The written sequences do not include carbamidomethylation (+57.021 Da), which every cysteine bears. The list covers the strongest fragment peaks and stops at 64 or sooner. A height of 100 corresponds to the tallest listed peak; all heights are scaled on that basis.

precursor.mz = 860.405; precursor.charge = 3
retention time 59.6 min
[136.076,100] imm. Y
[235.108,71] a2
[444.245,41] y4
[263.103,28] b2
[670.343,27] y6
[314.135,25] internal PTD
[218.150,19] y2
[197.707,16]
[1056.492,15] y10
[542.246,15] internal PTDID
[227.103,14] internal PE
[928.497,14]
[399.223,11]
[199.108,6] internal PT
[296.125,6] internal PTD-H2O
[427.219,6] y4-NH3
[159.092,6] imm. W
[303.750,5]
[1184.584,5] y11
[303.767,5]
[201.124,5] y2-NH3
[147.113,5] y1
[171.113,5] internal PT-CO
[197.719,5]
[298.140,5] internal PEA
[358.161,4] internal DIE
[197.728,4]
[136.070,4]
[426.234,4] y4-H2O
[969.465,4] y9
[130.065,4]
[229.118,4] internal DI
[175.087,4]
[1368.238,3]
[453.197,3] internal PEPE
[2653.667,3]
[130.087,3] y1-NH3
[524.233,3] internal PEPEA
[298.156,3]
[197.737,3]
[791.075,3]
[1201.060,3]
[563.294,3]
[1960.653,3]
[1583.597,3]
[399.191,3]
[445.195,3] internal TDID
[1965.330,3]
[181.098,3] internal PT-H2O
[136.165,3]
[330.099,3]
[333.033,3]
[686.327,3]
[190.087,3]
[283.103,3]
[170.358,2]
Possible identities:
#1 DFYPTDIDIEWKSNGQPEPEAK (confidence 90%)
Matched intensity: 78% | Precursor neutral mass: 2578.193 Da | Order not shown by the fragments: D1-F2, Y3-W11, N14-Q16, P17-E18, P19-E20

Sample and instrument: Sample source (organism): Equus caballus. Experimental condition: material: dental pulp of cheek tooth; extract: guanidine hydrochloride extract. The enzyme used for digestion was trypsin. Run on Q Exactive HF.